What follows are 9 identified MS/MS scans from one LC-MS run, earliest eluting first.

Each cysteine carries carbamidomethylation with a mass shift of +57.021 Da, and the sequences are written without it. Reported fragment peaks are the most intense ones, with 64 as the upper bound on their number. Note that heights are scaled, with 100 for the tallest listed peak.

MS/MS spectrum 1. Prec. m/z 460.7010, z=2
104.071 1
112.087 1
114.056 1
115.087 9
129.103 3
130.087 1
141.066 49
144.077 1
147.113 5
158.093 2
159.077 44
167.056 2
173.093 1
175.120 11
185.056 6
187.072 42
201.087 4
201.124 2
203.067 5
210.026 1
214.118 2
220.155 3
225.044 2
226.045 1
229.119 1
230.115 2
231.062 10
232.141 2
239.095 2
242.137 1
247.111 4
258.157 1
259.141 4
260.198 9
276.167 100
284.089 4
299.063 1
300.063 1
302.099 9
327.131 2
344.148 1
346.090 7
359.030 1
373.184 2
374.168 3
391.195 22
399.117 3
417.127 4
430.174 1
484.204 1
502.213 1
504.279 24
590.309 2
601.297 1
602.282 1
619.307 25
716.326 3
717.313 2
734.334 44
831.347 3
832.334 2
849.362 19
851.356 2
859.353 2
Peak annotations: {"y1 +R": 175.120, "y2 +T": 276.167, "y3 +D": 391.195, "y4 +L": 504.279, "y5 +D": 619.307, "y6 +D": 734.334, "y7 +D": 849.362, "b2 +AD": 187.072, "b3 +D": 302.099, "b4 +D": 417.127, "y1-NH3": 158.093, "y2-H2O": 258.157, "y2-NH3": 259.141, "y3-H2O": 373.184, "y3-NH3": 374.168, "y5-H2O": 601.297, "y5-NH3": 602.282, "y6-H2O": 716.326, "y6-NH3": 717.313, "y7-H2O": 831.347, "y7-NH3": 832.334, "b3-H2O": 284.089, "b4-H2O": 399.117, "a2": 159.077, "int DL-CO": 201.124, "int DD-CO": 203.067, "int DL": 229.119, "int DD": 231.062, "int DDL": 344.148, "int DDD": 346.090, "Imm-R-NH3": 112.087}
Ranking:
#1 ADDDLDTR	almost certain, 99%

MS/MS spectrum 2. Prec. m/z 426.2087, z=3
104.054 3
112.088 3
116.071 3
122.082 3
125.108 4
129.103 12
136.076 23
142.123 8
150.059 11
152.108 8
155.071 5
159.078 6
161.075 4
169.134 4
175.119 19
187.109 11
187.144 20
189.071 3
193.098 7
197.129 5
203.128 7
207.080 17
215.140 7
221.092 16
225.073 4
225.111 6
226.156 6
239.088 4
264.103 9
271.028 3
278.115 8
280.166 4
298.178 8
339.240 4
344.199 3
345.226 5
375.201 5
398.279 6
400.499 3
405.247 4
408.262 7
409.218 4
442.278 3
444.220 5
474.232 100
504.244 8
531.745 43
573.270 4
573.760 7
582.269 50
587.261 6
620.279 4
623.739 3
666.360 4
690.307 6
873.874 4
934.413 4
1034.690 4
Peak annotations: {"y1 +R": 175.119, "y3 +AE": 375.201, "y4 +E": 504.244, "y6 +AD": 690.307, "y8++ +TR": 474.232, "y9++ +D": 531.745, "y10++ +T": 582.269, "b2 +LT": 215.140, "y10-H2O++": 573.270, "y10-NH3++": 573.760, "b2-H2O": 197.129, "a2": 187.144, "int DTRA": 444.220, "Imm-R-NH3": 112.088}
Ranking:
#1 LTDTRADEAER	almost certain, 99%

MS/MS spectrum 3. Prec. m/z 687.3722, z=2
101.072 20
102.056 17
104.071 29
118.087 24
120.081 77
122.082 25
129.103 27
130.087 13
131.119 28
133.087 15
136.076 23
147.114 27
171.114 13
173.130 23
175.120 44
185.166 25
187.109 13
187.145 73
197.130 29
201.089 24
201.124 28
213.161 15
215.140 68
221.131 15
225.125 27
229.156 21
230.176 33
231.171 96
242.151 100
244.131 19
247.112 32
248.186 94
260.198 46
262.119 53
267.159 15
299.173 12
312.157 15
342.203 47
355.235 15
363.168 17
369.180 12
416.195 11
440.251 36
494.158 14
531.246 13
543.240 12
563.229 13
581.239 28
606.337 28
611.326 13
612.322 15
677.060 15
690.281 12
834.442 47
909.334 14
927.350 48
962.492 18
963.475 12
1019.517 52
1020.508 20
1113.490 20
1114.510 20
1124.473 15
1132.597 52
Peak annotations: {"y1 +R": 175.120, "y9": 962.492, "y10 +G": 1019.517, "y11 +L": 1132.597, "b2 +IQ": 242.151, "b3 +L": 355.235, "b2-NH3": 225.125, "Imm-Q": 101.072, "Imm-E": 102.056}
Ranking:
#1 IQLGQGTATEVTR	highly likely, 90%

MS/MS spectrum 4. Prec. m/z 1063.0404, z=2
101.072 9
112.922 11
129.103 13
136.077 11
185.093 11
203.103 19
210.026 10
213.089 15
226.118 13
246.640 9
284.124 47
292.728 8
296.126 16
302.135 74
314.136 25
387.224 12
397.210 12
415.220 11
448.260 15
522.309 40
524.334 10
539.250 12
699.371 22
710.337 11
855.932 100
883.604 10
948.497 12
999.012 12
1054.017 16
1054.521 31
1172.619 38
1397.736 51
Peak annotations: {"y4": 448.260, "y12": 1172.619, "y14 +PQ": 1397.736, "y14++": 699.371, "y17++ +PSE": 855.932, "b3 +ETA": 302.135, "b4 +L": 415.220, "y1-H2O": 129.103, "b2-H2O": 213.089, "b3-H2O": 284.124, "b4-H2O": 397.210, "b7-H2O": 710.337, "a2": 203.103, "a4": 387.224, "precursor-NH3++": 1054.521, "int PS": 185.093, "int PQ": 226.118, "int PSE-H2O": 296.126, "int PSE": 314.136, "int PSEPQ": 539.250, "Imm-Q": 101.072}
Ranking:
#1 ETALPSEPQPAGQAGSRPGFK	highly likely, 90%

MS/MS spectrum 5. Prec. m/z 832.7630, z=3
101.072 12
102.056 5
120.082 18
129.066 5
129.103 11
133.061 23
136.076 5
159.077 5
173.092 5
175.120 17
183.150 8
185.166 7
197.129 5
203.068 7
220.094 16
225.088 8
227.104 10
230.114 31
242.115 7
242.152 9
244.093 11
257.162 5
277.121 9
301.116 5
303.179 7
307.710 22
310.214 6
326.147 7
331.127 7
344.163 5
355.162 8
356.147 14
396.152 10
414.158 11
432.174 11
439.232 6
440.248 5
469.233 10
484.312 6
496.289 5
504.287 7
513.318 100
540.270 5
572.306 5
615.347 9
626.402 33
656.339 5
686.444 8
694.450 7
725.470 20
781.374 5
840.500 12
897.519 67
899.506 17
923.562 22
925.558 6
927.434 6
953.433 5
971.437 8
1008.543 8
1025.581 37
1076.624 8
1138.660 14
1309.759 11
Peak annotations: {"y1 +R": 175.120, "y2 +Q": 303.179, "y4 +PI": 513.318, "y4++": 257.162, "y5 +L": 626.402, "y6 +V": 725.470, "y7 +D": 840.500, "y8 +G": 897.519, "y9 +Q": 1025.581, "y10 +L": 1138.660, "b2 +AG": 129.066, "b3 +D": 244.093, "b4 +S": 331.127, "b5 +T": 432.174, "b10": 971.437, "y4-NH3": 496.289, "y9-NH3": 1008.543, "y9-H2O++": 504.287, "b10-H2O": 953.433, "a2": 101.072, "int AS": 159.077, "int AT": 173.092, "int DS": 203.068, "int PE": 227.104, "int TQ": 230.114, "int QL": 242.152, "int QGD": 301.116, "int VLP": 310.214, "int PEE": 356.147, "int PEEL": 469.233, "int PEELA": 540.270, "Imm-E": 102.056}
Ranking:
#1 AGDSTPEELASATQLQGDVLPIQR	highly likely, 90%

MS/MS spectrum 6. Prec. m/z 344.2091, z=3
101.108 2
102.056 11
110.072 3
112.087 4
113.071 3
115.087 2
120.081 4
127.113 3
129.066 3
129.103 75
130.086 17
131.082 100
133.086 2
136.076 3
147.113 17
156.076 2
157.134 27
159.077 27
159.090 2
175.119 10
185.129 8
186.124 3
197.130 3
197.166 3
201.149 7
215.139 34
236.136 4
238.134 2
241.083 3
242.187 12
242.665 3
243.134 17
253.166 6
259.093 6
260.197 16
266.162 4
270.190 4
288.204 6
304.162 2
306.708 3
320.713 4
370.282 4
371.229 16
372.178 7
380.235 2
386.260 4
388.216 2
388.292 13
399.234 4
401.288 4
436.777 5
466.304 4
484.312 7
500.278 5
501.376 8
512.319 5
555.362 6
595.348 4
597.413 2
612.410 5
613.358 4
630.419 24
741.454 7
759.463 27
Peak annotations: {"y1 +K": 147.113, "y2 +L": 260.197, "y3 +K": 388.292, "y4 +I": 501.376, "y5 +E": 630.419, "y6 +E": 759.463, "y6++": 380.235, "y7++ +L": 436.777, "b2 +SA": 159.077, "y1-H2O": 129.103, "y1-NH3": 130.086, "y2-H2O": 242.187, "y3-H2O": 370.282, "y5-H2O": 612.410, "y5-H2O++": 306.708, "y6-H2O": 741.454, "y6-H2O++": 371.229, "a2": 131.082, "int AL-CO": 157.134, "int AL": 185.129, "int LE-CO": 215.139, "int EE-H2O": 241.083, "int LE": 243.134, "int EE": 259.093, "int LEE": 372.178, "int EIKL": 484.312, "Imm-K": 101.108, "Imm-E": 102.056}
Ranking:
#1 SALEEIKLK	almost certain, 99%

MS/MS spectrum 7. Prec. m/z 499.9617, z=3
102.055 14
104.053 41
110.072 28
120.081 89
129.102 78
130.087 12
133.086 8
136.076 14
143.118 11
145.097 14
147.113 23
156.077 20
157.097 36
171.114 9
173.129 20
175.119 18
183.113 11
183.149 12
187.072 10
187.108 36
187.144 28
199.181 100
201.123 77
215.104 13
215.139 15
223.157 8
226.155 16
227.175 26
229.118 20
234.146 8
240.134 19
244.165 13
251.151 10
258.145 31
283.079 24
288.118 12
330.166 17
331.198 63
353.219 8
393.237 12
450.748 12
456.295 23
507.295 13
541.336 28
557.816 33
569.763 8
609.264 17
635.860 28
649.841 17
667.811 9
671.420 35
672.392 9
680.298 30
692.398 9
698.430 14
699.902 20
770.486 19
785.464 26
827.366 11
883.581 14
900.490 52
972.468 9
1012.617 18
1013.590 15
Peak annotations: {"y1 +K": 147.113, "y6": 671.420, "y7 +V": 770.486, "y8 +L": 883.581, "y9 +E": 1012.617, "y13++": 699.902, "b2 +VG": 157.097, "y1-NH3": 130.087, "a2": 129.102, "a3": 258.145, "Imm-E": 102.055}
Ranking:
#1 VGETVELVGLRPTK	highly likely, 95%
Likely co-fragmented peptide: IIGVTIDSGGKPALR (3+), giving y1 175.119, b2 227.175, y4 456.295, y7 698.430, y8 785.464, y9 900.490

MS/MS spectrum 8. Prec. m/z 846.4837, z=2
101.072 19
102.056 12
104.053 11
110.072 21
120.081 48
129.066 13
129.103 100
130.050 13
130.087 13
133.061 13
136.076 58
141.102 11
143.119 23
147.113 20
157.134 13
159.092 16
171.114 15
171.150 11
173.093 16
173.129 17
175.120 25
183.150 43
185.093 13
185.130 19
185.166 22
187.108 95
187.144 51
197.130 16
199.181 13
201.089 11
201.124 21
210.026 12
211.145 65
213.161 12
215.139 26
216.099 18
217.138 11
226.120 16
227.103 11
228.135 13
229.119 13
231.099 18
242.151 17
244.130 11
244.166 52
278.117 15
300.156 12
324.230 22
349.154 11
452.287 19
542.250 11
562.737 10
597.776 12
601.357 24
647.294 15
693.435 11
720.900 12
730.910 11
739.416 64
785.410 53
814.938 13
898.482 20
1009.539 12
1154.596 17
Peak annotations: {"y1 +K": 147.113, "y2 +P": 244.166, "y7": 785.410, "y8 +L": 898.482, "y10 +QQ": 1154.596, "y13++ +PLL": 739.416, "b2 +TL": 215.139, "y1-H2O": 129.103, "y1-NH3": 130.087, "y9-NH3": 1009.539, "y13-NH3++": 730.910, "b2-H2O": 197.130, "a2": 187.144, "int LPL": 324.230, "int PLLQ": 452.287, "int PEDSL": 542.250, "int PLLQQL": 693.435, "Imm-Q": 101.072, "Imm-E": 102.056}
Ranking:
#1 TLPLLQQLPEDSLPK	highly likely, 90%

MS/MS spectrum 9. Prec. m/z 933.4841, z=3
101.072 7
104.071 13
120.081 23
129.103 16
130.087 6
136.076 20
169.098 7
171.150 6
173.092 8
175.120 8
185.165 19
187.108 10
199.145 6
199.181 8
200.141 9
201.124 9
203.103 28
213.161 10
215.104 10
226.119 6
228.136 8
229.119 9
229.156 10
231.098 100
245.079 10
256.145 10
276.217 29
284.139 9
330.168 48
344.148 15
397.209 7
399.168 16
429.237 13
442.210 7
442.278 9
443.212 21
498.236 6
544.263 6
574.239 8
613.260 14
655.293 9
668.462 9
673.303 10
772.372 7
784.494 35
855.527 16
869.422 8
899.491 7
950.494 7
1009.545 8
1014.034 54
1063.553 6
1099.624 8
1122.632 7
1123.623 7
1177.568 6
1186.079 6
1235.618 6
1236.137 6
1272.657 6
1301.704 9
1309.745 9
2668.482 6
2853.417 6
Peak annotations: {"y7": 784.494, "y8 +A": 855.527, "y12": 1301.704, "y18++": 1014.034, "y19++ +V": 1063.553, "b2 +TE": 231.098, "b3 +V": 330.168, "b4 +V": 429.237, "b5 +D": 544.263, "b6 +E": 673.303, "b7 +V": 772.372, "b8 +P": 869.422, "y1-H2O": 129.103, "y1-NH3": 130.087, "b6-H2O": 655.293, "a2": 203.103, "int AP": 169.098, "int VV-CO": 171.150, "int VD-CO": 187.108, "int VV": 199.145, "int LS": 201.124, "int VD": 215.104, "int EV": 229.119, "int DE": 245.079, "int PW-CO": 256.145, "int PW": 284.139, "int VDE": 344.148, "int PAID": 397.209, "int PWD": 399.168, "int EVVD": 443.212, "int VPWD": 498.236, "int PWDVD": 613.260}
Ranking:
#1 TEVVDEVPWDVDLSDMLAPAIDKIK	highly likely, 90%

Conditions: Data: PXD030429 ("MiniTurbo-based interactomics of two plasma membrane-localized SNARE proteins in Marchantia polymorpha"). The sample was obtained from Marchantia polymorpha. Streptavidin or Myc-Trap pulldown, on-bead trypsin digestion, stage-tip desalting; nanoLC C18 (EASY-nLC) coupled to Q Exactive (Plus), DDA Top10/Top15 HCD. The proteins had been digested by trypsin. Spectra from Q Exactive, fragmentation method HCD.